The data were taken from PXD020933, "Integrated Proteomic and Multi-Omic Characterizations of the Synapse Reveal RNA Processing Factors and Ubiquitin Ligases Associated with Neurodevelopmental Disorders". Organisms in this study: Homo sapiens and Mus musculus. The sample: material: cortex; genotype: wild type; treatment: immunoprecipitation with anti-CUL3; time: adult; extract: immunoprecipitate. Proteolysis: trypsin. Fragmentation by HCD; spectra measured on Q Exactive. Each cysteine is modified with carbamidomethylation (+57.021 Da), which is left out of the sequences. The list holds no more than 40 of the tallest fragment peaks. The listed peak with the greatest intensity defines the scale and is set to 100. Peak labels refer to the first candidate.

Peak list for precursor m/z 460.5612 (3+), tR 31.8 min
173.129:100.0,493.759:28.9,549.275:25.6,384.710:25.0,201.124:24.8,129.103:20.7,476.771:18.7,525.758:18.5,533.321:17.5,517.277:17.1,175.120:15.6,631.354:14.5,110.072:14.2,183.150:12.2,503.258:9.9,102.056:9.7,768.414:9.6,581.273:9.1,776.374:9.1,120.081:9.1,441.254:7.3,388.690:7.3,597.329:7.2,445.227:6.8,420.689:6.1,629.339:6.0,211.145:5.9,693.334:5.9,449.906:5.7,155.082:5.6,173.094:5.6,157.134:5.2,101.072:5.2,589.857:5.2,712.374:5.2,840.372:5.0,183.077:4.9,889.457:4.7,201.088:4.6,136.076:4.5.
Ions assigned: y1 +R = 175.120, y5 = 693.334, y6 +M(ox) = 840.372, y6²⁺ = 420.689, y8²⁺ +PL = 525.758, b2 +SL = 201.124, y5-CH4SO = 629.339, y6-CH4SO = 776.374, y6-CH4SO²⁺ = 388.690, y7-CH4SO = 889.457, y8-CH4SO²⁺ = 493.759, y9-H2O²⁺ = 581.273, a2 = 173.129, immonium E = 102.056
Top hit: SLEPLM(ox)EM(ox)NKR (prob. 99%)
PTMs: oxidation on M6 and oxidation on M8; Molecular formula: C56H98N16O20S2; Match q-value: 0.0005; Order not fixed by the main ion series: S1-L2, P4-L5, E7-K10